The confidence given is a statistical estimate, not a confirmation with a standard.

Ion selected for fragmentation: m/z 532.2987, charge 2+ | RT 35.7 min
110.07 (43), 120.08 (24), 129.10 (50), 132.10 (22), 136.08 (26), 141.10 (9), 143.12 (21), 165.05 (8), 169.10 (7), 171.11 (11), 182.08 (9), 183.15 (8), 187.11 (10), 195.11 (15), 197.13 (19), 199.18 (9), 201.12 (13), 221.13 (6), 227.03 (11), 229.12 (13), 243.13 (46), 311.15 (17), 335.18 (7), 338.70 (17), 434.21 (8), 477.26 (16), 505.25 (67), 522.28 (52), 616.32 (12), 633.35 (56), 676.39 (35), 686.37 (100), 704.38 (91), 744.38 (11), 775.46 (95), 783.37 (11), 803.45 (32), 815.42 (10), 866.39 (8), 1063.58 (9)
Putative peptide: RNYAKAVEL, confident
Formula: C47H78N14O14; Precursor error: +0.6 ppm; Matched intensity: 65%; Bonds covered: 6 of 8; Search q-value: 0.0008; From protein: V-type proton ATPase subunit D (ATP6V1D, Q9Y5K8); Location: 136-144; Precursor neutral mass: 1062.583 Da
Peak annotations:
  132.10 y1
  136.08 Imm-Y
  143.12 internal-AV-CO
  171.11 internal-AV
  201.12 internal-VE-CO
  229.12 internal-VE
  243.13 y2-H2O
  434.21 b3
  477.26 a4
  505.25 b4
  616.32 b5-NH3
  633.35 b5
  676.39 a6
  686.37 b6-H2O
  704.38 b6
  775.46 a7
  803.45 b7
  1063.58 prec

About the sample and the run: Sample species: Homo sapiens. Sample details: material: lung tumor tissue; clinical group: non-small cell lung carcinoma; extract: MHC class I immunoprecipitation (W6/32), eluted peptides. Protease digestion: not performed. The spectra were recorded on orbitrap.